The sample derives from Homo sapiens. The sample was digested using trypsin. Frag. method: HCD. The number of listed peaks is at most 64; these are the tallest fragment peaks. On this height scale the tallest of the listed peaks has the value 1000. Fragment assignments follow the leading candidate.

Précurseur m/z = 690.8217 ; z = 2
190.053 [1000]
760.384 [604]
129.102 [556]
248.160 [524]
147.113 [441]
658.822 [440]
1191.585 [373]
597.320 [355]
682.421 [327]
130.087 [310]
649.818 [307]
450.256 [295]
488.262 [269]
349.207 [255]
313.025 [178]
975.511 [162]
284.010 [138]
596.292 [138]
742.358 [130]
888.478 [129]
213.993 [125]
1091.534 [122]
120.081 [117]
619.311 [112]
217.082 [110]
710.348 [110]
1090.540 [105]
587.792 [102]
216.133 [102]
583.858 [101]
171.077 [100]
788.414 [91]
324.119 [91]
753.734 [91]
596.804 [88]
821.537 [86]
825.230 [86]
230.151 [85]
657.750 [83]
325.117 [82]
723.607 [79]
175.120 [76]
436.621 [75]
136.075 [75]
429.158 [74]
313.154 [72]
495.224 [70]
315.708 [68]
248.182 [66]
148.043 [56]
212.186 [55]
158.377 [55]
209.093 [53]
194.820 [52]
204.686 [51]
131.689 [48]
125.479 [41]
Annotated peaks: 147.11: y1, 248.16: y2, 349.21: y3, 450.26: y4, 597.32: y5, 760.38: y6, 888.48: y7, 975.51: y8, 488.26: y8 2+, 1090.54: y9, 1191.59: y10, 596.29: y10 2+, 190.05: b1, 129.10: y1-H2O, 130.09: y1-NH3, 230.15: y2-H2O, 429.16: b4-CH4SO, 658.82: parent-CH4SO 2+, 216.13: int. SK, 217.08: int. TD, 120.08: imm. F, 136.08: imm. Y, 1091.53: y9 M+1
First choice: [+42.0106]-M[+15.9949]TDSKYFTTTK (99%)
Theoretical neutral mass: 1379.6279 Da
Precursor error: +0.7 ppm
Protein: AP-1 complex subunit beta-1 (AP1B1, Q10567)
Protein positions: 1-11
Order taken from the database: none